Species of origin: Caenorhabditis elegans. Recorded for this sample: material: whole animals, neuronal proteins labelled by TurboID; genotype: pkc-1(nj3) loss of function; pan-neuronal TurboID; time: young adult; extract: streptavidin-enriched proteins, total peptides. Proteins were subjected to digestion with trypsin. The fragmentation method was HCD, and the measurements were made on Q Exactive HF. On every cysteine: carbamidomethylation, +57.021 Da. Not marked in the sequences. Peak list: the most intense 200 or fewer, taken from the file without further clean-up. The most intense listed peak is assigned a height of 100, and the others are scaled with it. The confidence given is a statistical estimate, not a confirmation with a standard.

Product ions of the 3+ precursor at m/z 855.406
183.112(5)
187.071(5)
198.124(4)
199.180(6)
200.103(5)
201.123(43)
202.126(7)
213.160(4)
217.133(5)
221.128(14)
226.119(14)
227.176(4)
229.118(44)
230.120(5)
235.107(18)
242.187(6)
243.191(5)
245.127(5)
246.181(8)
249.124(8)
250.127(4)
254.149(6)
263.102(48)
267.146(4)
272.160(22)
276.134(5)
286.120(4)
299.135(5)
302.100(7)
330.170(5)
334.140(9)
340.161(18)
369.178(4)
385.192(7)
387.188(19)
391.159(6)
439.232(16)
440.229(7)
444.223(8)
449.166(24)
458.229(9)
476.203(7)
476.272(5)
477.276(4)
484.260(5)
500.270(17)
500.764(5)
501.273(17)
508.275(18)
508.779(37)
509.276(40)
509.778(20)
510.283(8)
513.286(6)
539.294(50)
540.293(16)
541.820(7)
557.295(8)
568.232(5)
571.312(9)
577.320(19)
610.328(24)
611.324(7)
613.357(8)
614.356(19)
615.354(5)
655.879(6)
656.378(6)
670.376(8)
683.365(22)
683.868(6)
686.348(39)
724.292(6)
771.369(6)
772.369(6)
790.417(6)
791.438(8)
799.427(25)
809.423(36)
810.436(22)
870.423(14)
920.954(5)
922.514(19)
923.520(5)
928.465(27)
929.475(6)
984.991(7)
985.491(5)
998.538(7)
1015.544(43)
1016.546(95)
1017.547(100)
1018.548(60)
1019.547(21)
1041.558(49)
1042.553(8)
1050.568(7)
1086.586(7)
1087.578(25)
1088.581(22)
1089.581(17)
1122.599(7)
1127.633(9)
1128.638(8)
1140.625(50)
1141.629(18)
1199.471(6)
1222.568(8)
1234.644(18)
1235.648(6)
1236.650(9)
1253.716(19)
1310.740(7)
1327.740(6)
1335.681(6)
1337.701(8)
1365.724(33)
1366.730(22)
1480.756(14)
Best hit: FDADFGATSTADPFAQIAQAPAHSK
Posterior probability: 99%
Mods: none; Matched intensity: 22%; Cleavages seen: 12 of 24; Source protein: Intersectin-1 (itsn-1, A0A0K3AS36); Location: 628-652; Species: Caenorhabditis elegans; Neutral mass: 2563.196 Da
Fragment matches: [(539.294, "y5+"), (263.102, "b2+"), (809.423, "y8+"), (1365.724, "y13+"), (610.328, "y6+"), (449.166, "b4+"), (1366.730, "y13+ M+1"), (683.365, "y13++"), (922.514, "y9+"), (235.107, "a2+"), (540.293, "y5+ M+1"), (1480.756, "y14+"), (334.140, "b3+"), (444.223, "int. PFAQ"), (302.100, "int. DAD"), (984.991, "y20++"), (1050.568, "y10+"), (683.868, "y13++ M+1"), (724.292, "b7+"), (1199.471, "b12+"), (391.159, "int. ADFG"), (920.954, "y18++"), (985.491, "y20++ M+1"), (923.520, "y9+ M+1"), (276.134, "int. FGA")]